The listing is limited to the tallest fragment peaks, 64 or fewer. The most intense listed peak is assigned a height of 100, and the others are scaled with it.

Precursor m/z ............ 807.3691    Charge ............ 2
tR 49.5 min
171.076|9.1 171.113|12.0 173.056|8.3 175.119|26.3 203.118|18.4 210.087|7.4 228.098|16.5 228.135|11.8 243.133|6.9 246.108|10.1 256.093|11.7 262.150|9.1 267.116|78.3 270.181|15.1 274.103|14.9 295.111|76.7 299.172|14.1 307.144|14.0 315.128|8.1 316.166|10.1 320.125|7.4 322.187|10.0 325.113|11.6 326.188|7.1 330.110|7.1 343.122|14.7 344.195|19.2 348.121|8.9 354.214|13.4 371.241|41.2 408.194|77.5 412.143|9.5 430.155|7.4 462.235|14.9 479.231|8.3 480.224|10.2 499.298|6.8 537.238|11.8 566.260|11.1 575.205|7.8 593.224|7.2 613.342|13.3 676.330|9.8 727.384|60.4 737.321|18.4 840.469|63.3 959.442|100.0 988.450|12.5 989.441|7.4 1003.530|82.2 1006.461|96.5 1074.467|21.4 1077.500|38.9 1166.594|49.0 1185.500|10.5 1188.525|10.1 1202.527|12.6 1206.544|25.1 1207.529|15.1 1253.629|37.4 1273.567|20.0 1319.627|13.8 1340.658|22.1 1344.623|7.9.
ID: M(+15.99)FIEAPTAGNSATC(+57.02)K [high]
Formula: C67H108N18O24S2
Calculated mass: 1612.7225 Da
Cleavages seen: 9 of 14
Taxon: Cupriavidus metallidurans
Residues the ladder does not order: M1-F2, P6-A8, G9-N10, C14-K15
Assignments: 307.144 y2 | 479.231 y4 | 566.260 y5 | 737.321 y7 | 1006.461 y10 | 1077.500 y11 | 1319.627 y13 | 295.111 b2 | 408.194 b3 | 537.238 b4 | 1206.544 b12 | 988.450 y10-H2O | 989.441 y10-NH3 | 344.195 b3-CH4SO | 267.116 a2
Likely co-fragmented peptide: IGVAAQDPADVDAESR, charge 2, m/z 807.39; its peaks: 171.113 b2 | 175.119 y1 | 262.150 y2 | 270.181 b3 | 676.330 y6 | 959.442 y9 | 1074.467 y10 | 1202.527 y11 | 1273.567 y12

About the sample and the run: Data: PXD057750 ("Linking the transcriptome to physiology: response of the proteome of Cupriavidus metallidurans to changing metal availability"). Sample origin: Cupriavidus metallidurans CH34. Recorded for this sample: medium: Tris-buffered mineral salt medium with sodium gluconate. Digestion protease: trypsin. Acquired on Orbitrap Exploris 480 with HCD.